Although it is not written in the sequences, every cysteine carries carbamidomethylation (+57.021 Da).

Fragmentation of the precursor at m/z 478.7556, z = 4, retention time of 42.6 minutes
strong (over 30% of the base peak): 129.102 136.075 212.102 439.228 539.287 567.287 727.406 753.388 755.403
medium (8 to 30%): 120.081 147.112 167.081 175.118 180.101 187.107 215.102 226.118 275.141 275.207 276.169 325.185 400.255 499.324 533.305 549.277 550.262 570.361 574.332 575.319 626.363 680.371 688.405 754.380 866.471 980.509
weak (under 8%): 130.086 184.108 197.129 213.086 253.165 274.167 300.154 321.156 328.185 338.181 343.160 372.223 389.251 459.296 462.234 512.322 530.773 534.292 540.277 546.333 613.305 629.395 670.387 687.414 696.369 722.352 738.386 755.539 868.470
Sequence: FKGQ(deam)ILM(ox)PNIGYGSNKK [95%]
Mods: deamidation on Q4 and oxidation on M7
Chemical formula: C86H138N22O25S
Theoretical neutral mass: 1910.9924 Da
Explained intensity: 38%
Order taken from the database: F1-K2, G3-Q4, G13-S14
Peak annotations: imm(F) at 120.081, y1-H2O+ at 129.102, y1-NH3+ at 130.086, imm(Y) at 136.075, y1+ at 147.112, y2+ at 275.207, b2+ at 276.169, internal GQ(deam)I at 300.154, internal PNI at 325.185, y3-NH3+ at 372.223, y3+ at 389.251, b4+ at 462.234, y10-NH3++ at 530.773, y5+ at 533.305, y10++ at 539.287, b5+ at 575.319, b6-H2O+ at 670.387, b6+ at 688.405, y6+ at 696.369, y7+ at 753.388, y8+ at 866.471, y9+ at 980.509

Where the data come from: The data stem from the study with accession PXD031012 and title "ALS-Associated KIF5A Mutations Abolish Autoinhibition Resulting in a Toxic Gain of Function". The sample was prepared from Homo sapiens. Digestion was done with trypsin.